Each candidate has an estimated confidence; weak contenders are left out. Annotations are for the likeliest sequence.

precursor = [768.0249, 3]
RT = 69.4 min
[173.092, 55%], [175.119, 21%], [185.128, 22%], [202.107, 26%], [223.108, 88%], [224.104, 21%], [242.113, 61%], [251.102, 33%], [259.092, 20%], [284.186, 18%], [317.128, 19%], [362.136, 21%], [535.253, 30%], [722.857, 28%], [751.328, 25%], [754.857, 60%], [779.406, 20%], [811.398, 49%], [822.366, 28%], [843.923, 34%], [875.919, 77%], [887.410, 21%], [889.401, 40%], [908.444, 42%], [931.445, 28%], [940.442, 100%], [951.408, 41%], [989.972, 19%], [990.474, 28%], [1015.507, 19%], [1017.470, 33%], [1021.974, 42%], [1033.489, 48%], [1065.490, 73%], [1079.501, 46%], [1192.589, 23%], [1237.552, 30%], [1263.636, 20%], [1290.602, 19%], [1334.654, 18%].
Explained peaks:
940.442  y17++
223.108  int SY-CO
875.919  y16++
1065.490  y19++
242.113  b3-H2O
754.857  y14++
173.092  b2
811.398  y15++
1033.489  y19-CH4SO++
1079.501  y10
1021.974  y18++
908.444  y17-CH4SO++
951.408  y9
843.923  y16-CH4SO++
251.102  int SY
535.253  y5
822.366  y8
722.857  y14-CH4SO++
931.445  y17-H2O++
990.474  y18-CH4SO++ isotope
751.328  y7
1192.589  y11
185.128  int AI
887.410  y9-CH4SO
259.092  int EE
1015.507  y10-CH4SO
989.972  y18-CH4SO++
317.128  int C(+71.04)AA
1334.654  y13
Proposed peptides:
1) ATSYEEIC(+71.04)AAIKEASESGPM(+15.99)K (70%)
2) something unlisted (30%)
Observed mass: 2301.053 Da

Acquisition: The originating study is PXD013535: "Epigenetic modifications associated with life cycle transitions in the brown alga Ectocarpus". Sample source (organism): Ectocarpus siliculosus. Sample conditions: strain: Ec32; material: histones from isolated nuclei; extract: acid-extracted histones, SDS-PAGE gel band, protease digest. Digested with trypsin. Instrument = Q Exactive HF-X; fragmentation = HCD.